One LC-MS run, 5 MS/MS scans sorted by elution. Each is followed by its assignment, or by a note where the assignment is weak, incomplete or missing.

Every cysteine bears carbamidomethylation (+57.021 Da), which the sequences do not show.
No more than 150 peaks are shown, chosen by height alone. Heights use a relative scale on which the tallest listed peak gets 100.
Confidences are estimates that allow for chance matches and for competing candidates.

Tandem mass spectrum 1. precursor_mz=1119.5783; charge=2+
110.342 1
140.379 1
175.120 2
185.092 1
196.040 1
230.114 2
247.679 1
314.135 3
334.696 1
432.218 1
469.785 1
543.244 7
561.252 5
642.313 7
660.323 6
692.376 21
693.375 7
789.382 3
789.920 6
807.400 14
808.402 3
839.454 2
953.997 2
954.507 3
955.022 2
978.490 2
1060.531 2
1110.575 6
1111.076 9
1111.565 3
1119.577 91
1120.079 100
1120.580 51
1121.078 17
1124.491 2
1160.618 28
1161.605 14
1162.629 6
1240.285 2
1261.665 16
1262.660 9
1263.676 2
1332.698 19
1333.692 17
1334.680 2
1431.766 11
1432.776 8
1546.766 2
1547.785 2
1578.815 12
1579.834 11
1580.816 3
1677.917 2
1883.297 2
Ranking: {"TTETQVFVATPQKN(+0.98)FLQER": "moderate", "TTETQVFVATPQ(+0.98)KNFLQER": "very low"}
Positional isomers that this scan does not fully resolve.
Neutral mass: 2237.142 Da
Assigned peaks under the best match: y1 at 175.120 | y3 at 432.218 | y5 at 692.376 | y9 at 1160.618 | y10 at 1261.665 | y11 at 1332.698 | y13 at 1578.815 | y13 2+ at 789.920 | y14 at 1677.917 | y14 2+ at 839.454 | y16 2+ at 953.997 | b5 at 561.252 | b6 at 660.323 | b7 at 807.400 | b13 at 1431.766 | b14 at 1546.766 | b2-H2O at 185.092 | b3-H2O at 314.135 | b5-H2O at 543.244 | b6-H2O at 642.313 | b7-H2O at 789.382 | b10-H2O at 1060.531 | prec-H2O 2+ at 1110.575 | prec-NH3 2+ at 1111.076 | prec 2+ at 1119.577 | TQ internal at 230.114 | y5 13C at 693.375 | b7 13C at 808.402 | y16 2+ 13C at 954.507 | prec 2+ 13C at 1120.079 | prec 2+ 13C2 at 1120.580 | prec 2+ 13C3 at 1121.078 | y10 13C at 1262.660 | y11 13C at 1333.692 | b13 13C at 1432.776

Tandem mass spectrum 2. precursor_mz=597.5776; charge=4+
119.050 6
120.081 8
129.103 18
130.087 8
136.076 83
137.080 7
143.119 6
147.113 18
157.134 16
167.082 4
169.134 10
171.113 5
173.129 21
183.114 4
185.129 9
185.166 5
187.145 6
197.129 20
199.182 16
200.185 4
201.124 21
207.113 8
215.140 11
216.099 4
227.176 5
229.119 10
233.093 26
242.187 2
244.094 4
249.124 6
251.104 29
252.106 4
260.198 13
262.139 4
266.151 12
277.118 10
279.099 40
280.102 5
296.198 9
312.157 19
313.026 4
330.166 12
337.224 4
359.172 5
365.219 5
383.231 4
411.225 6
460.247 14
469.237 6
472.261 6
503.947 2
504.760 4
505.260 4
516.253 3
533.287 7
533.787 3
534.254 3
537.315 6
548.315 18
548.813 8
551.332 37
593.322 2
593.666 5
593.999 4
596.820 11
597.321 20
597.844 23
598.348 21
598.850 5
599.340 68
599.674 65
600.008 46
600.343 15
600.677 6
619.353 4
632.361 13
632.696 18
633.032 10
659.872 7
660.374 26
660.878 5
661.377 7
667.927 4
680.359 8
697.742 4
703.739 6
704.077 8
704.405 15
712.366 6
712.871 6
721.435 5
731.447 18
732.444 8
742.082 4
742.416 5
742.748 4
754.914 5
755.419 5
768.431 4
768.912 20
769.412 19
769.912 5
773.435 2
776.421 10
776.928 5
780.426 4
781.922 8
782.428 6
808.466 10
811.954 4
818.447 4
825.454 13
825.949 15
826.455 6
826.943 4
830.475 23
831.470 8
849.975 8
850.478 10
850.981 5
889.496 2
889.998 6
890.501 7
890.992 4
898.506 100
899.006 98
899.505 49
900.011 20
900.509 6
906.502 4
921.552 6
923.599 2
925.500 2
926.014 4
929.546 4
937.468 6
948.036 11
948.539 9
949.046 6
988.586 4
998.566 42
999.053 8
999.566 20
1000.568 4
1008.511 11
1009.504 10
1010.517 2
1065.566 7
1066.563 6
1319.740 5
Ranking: {"YDLTVPFARYLAM(+15.99)NKLTNIK": "high"}
Monoisotopic mass: 2386.2719 Da
Neutral mass: 2386.281 Da
Assigned peaks: y1 at 147.113 | y2 at 260.198 | y14 2+ at 849.975 | y15 2+ at 898.506 | y15 3+ at 599.340 | y16 2+ at 948.036 | y16 3+ at 632.361 | y17 2+ at 998.566 | y18 3+ at 703.739 | y19 3+ at 742.082 | b2 at 279.099 | y1-H2O at 129.103 | y1-NH3 at 130.087 | y2-H2O at 242.187 | y15-H2O 2+ at 889.496 | y15-NH3 2+ at 889.998 | a2 at 251.104 | prec-NH3 4+ at 593.322 | DLT-H2O internal at 312.157 | DLT internal at 330.166 | imm F at 120.081 | imm Y at 136.076 | imm Y 13C at 137.080 | a2 13C at 252.106 | b2 13C at 280.102 | y15 3+ 13C at 599.674 | y15 3+ 13C2 at 600.008 | y15 3+ 13C3 at 600.343 | y16 3+ 13C at 632.696 | y16 3+ 13C2 at 633.032 | y18 3+ 13C at 704.077 | y18 3+ 13C2 at 704.405 | y19 3+ 13C at 742.416 | y19 3+ 13C2 at 742.748 | y14 2+ 13C at 850.478 | y14 2+ 13C2 at 850.981 | y15-NH3 2+ 13C at 890.501 | y15 2+ 13C at 899.006 | y15 2+ 13C2 at 899.505 | y15 2+ 13C3 at 900.011 | y16 2+ 13C at 948.539 | y16 2+ 13C2 at 949.046

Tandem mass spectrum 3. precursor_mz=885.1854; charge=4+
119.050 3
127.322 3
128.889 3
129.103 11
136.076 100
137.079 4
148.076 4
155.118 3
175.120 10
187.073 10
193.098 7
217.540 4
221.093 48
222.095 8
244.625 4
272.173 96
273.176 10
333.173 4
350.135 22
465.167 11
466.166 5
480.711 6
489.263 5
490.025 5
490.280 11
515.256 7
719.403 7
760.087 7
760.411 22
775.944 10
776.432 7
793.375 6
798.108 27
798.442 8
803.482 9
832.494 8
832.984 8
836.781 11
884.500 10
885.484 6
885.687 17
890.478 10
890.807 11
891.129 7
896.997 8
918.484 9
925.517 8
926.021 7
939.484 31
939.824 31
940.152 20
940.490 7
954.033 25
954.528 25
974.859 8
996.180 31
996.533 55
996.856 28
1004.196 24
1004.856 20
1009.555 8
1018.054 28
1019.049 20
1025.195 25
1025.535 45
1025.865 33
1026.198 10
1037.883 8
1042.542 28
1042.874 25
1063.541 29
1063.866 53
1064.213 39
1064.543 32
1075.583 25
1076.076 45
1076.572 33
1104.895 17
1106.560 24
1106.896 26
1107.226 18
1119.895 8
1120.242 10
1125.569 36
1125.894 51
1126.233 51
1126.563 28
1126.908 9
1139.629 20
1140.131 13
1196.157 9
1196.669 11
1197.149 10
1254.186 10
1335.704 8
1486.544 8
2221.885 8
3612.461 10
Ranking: {"YGEDSGLM(+15.99)YDLKDQGGELLSLRYDLTVPFAR": "very high"}
Monoisotopic mass: 3536.7134 Da
Neutral mass: 3536.712 Da
Assigned peaks: y1 at 175.120 | y4 at 490.280 | y7 at 803.482 | y12 2+ at 719.403 | y13 2+ at 775.944 | y14 2+ at 832.494 | y15 2+ at 896.997 | y16 2+ at 925.517 | y17 2+ at 954.033 | y18 2+ at 1018.054 | y19 2+ at 1075.583 | y20 2+ at 1139.629 | y20 3+ at 760.087 | y21 2+ at 1196.157 | y23 3+ at 890.478 | y24 3+ at 939.484 | y26 3+ at 996.180 | y27 3+ at 1025.195 | y28 3+ at 1063.541 | y29 3+ at 1106.560 | y30 3+ at 1125.569 | b2 at 221.093 | b3 at 350.135 | b4 at 465.167 | y18-NH3 2+ at 1009.555 | a2 at 193.098 | GE internal at 187.073 | imm Y at 136.076 | imm Y 13C at 137.079 | b2 13C at 222.095 | b4 13C at 466.166 | y23 3+ 13C at 890.807 | y16 2+ 13C at 926.021 | y24 3+ 13C at 939.824 | y24 3+ 13C2 at 940.152 | y24 3+ 13C3 at 940.490 | y17 2+ 13C at 954.528 | y27 3+ 13C at 1025.535 | y27 3+ 13C2 at 1025.865 | y27 3+ 13C3 at 1026.198 | y28 3+ 13C at 1063.866 | y19 2+ 13C at 1076.076 | y19 2+ 13C2 at 1076.572 | y29 3+ 13C at 1106.896 | y29 3+ 13C2 at 1107.226 | y30 3+ 13C at 1125.894 | y30 3+ 13C2 at 1126.233 | y30 3+ 13C3 at 1126.563 | y20 2+ 13C at 1140.131

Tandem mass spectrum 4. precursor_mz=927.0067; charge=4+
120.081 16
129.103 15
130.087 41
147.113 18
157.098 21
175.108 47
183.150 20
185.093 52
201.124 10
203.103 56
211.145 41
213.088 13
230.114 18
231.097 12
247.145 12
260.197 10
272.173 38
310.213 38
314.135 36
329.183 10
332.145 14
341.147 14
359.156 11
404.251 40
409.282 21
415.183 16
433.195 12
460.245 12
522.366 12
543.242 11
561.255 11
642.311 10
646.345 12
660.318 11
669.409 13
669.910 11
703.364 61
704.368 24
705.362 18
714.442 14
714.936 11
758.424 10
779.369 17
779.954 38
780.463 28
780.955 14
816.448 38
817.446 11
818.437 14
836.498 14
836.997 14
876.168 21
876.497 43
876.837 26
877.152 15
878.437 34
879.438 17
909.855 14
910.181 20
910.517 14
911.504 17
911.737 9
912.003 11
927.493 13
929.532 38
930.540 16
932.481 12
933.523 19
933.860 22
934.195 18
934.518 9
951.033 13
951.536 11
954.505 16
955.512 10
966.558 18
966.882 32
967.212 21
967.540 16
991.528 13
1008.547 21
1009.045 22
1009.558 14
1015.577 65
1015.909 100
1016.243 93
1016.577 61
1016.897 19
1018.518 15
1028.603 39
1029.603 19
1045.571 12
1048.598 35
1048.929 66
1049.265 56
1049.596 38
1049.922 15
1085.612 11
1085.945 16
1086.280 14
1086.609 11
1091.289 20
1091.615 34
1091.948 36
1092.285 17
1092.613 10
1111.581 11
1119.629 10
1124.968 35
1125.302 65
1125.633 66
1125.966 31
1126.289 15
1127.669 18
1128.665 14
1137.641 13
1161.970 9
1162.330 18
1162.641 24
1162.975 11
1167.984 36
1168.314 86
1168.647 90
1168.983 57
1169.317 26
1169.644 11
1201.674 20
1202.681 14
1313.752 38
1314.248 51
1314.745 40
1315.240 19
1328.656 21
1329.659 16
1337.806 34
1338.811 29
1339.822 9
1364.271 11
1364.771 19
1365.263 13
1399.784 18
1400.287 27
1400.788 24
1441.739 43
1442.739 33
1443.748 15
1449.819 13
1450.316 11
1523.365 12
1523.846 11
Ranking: {"TTETQVFVATPQKNFLQERLKLIAELWDSGIK via the M+1 peak": "moderate", "TTETQVFVATPQKN(+0.98)FLQERLKLIAELWDSGIK": "very low"}
Neutral mass: 3703.998 Da (M+1 peak)
Assigned peaks under the best match: y1 at 147.113 | y2 at 260.197 | y4 at 404.251 | y6 at 705.362 | y7 at 818.437 | y9 at 1018.518 | y19 3+ at 758.424 | y22 2+ at 1313.752 | y22 3+ at 876.168 | y23 2+ at 1364.271 | y23 3+ at 909.855 | y24 2+ at 1399.784 | y24 3+ at 933.523 | y25 3+ at 966.558 | y26 3+ at 1015.577 | y27 3+ at 1048.598 | y28 3+ at 1091.289 | y29 3+ at 1124.968 | y30 3+ at 1167.984 | y31 3+ at 1201.674 | b2 at 203.103 | b3 at 332.145 | b4 at 433.195 | b5 at 561.255 | b6 at 660.318 | y1-H2O at 129.103 | y1-NH3 at 130.087 | b2-H2O at 185.093 | b3-H2O at 314.135 | b4-H2O at 415.183 | b5-H2O at 543.242 | b6-H2O at 642.311 | a2 at 175.108 | TE-H2O internal at 213.088 | TQ internal at 230.114 | TE internal at 231.097 | VF internal at 247.145 | TQV internal at 329.183 | ETQ-H2O internal at 341.147 | ETQ internal at 359.156 | imm F at 120.081 | y22 3+ 13C at 876.497 | y22 3+ 13C2 at 876.837 | y23 3+ 13C at 910.181 | y23 3+ 13C2 at 910.517 | y24 3+ 13C at 933.860 | y24 3+ 13C2 at 934.195 | y26 3+ 13C at 1015.909 | y26 3+ 13C2 at 1016.243 | y26 3+ 13C3 at 1016.577 | y27 3+ 13C at 1048.929 | y27 3+ 13C2 at 1049.265 | y27 3+ 13C3 at 1049.596 | y28 3+ 13C at 1091.615 | y28 3+ 13C2 at 1091.948 | y28 3+ 13C3 at 1092.285 | y29 3+ 13C at 1125.302 | y29 3+ 13C2 at 1125.633 | y29 3+ 13C3 at 1125.966 | y30 3+ 13C at 1168.314 | y30 3+ 13C2 at 1168.647 | y30 3+ 13C3 at 1168.983 | y22 2+ 13C at 1314.248 | y22 2+ 13C2 at 1314.745 | y22 2+ 13C3 at 1315.240 | y23 2+ 13C at 1364.771 | y23 2+ 13C2 at 1365.263 | y24 2+ 13C at 1400.287 | y24 2+ 13C2 at 1400.788

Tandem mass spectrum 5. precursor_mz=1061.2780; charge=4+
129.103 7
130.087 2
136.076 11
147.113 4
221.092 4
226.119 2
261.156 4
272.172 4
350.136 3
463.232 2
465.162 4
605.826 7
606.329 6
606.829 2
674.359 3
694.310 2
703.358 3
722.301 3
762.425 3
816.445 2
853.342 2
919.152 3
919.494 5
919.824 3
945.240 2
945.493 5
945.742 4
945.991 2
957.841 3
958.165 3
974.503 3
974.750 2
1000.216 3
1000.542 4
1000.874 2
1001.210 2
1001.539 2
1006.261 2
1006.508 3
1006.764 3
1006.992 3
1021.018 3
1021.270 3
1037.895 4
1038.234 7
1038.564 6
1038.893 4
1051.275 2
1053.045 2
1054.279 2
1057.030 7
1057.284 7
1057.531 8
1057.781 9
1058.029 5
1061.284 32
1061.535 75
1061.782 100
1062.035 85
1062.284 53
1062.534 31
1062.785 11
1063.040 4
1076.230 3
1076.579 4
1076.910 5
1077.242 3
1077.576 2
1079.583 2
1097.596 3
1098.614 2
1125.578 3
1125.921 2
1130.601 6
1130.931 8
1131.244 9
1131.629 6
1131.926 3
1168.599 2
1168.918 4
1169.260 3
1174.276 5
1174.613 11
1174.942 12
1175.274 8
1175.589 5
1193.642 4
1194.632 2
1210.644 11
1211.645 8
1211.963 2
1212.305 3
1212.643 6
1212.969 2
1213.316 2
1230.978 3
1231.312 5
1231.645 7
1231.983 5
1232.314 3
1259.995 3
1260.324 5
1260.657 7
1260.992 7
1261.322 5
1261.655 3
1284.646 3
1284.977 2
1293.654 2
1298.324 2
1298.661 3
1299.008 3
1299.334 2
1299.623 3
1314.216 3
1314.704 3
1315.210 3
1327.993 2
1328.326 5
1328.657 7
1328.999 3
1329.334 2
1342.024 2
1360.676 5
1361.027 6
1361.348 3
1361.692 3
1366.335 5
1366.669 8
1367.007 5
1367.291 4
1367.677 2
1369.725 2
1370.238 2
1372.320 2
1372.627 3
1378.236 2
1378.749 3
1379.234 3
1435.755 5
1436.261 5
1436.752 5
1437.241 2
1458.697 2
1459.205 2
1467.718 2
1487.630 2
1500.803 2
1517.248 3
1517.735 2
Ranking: {"YGEDSGLMYDLKDQGGELLSLRYDLTVPFARYLAMNK": "very high"}
Monoisotopic mass: 4241.0813 Da
Neutral mass: 4241.083 Da
Assigned peaks: y1 at 147.113 | y2 at 261.156 | y4 at 463.232 | y10 at 1210.644 | y10 2+ at 605.826 | y13 2+ at 762.425 | y18 2+ at 1079.583 | y23 2+ at 1314.216 | y24 2+ at 1378.236 | y24 3+ at 919.152 | y25 2+ at 1435.755 | y26 3+ at 1000.216 | y27 3+ at 1037.895 | y28 3+ at 1076.230 | y29 3+ at 1130.601 | y30 3+ at 1174.276 | y31 3+ at 1211.963 | y32 3+ at 1230.978 | y33 3+ at 1259.995 | y34 3+ at 1298.324 | y35 4+ at 1006.261 | b2 at 221.092 | b3 at 350.136 | b4 at 465.162 | b7 at 722.301 | b8 at 853.342 | b12 at 1372.627 | b13 at 1487.630 | b31 3+ at 1168.599 | b35 3+ at 1327.993 | y1-H2O at 129.103 | y1-NH3 at 130.087 | y24-NH3 2+ at 1369.725 | b26-NH3 2+ at 1458.697 | a7 at 694.310 | prec-NH3 4+ at 1057.030 | prec 4+ at 1061.284 | imm Y at 136.076 | y10 2+ 13C at 606.329 | y10 2+ 13C2 at 606.829 | y24 3+ 13C at 919.494 | y24 3+ 13C2 at 919.824 | y26 3+ 13C at 1000.542 | y26 3+ 13C2 at 1000.874 | y26 3+ 13C3 at 1001.210 | y35 4+ 13C at 1006.508 | y35 4+ 13C2 at 1006.764 | y27 3+ 13C at 1038.234 | y27 3+ 13C2 at 1038.564 | y27 3+ 13C3 at 1038.893 | prec-NH3 4+ 13C at 1057.284 | prec-NH3 4+ 13C2 at 1057.531 | prec-NH3 4+ 13C3 at 1057.781 | prec 4+ 13C at 1061.535 | prec 4+ 13C2 at 1061.782 | prec 4+ 13C3 at 1062.035 | y29 3+ 13C at 1130.931 | y30 3+ 13C at 1174.613 | y30 3+ 13C2 at 1174.942 | y30 3+ 13C3 at 1175.274 | y10 13C at 1211.645 | y31 3+ 13C at 1212.305 | y31 3+ 13C2 at 1212.643 | y31 3+ 13C3 at 1212.969 | y32 3+ 13C at 1231.312 | y32 3+ 13C2 at 1231.645 | y32 3+ 13C3 at 1231.983 | y33 3+ 13C at 1260.324 | y33 3+ 13C2 at 1260.657 | y33 3+ 13C3 at 1260.992 | y34 3+ 13C at 1298.661 | b35 3+ 13C at 1328.326 | b35 3+ 13C2 at 1328.657 | b35 3+ 13C3 at 1328.999 | y24-NH3 2+ 13C at 1370.238 | y24 2+ 13C at 1378.749 | y25 2+ 13C at 1436.261 | y25 2+ 13C2 at 1436.752 | b26-NH3 2+ 13C at 1459.205

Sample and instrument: The sample was sourced from Homo sapiens. Proteolytic enzyme: trypsin. Spectra were acquired by HCD fragmentation.